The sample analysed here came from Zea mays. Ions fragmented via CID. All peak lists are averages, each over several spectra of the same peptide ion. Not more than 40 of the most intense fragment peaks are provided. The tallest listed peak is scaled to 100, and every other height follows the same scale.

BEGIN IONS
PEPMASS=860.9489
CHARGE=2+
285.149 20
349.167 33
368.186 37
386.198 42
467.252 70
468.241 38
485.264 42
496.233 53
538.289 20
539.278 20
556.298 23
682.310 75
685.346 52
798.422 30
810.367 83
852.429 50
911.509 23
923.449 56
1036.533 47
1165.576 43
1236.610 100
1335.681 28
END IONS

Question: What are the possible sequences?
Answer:
  GNLTVAELLQWFSDK (0.99)

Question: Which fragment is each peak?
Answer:
- 285.15: b3
- 349.17: y3
- 368.19: b4-H2O
- 386.20: b4
- 467.25: b5-H2O
- 468.24: b5-NH3
- 485.26: b5
- 496.23: y4
- 538.29: b6-H2O
- 539.28: b6-NH3
- 556.30: b6
- 682.31: y5
- 685.35: b7
- 798.42: b8
- 810.37: y6
- 852.43: parent-NH3^2
- 911.51: b9
- 923.45: y7
- 1036.53: y8
- 1165.58: y9
- 1236.61: y10
- 1335.68: y11

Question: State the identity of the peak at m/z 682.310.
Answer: mz=682.310; ion=y5; description=the last 5 residues (WFSDK), charge 1+

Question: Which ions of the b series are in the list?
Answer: b3, b4, b5, b6, b7, b8 and b9.

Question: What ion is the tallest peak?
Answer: m/z 1236.610: y10, the last 10 residues (AELLQWFSDK), charge 1+.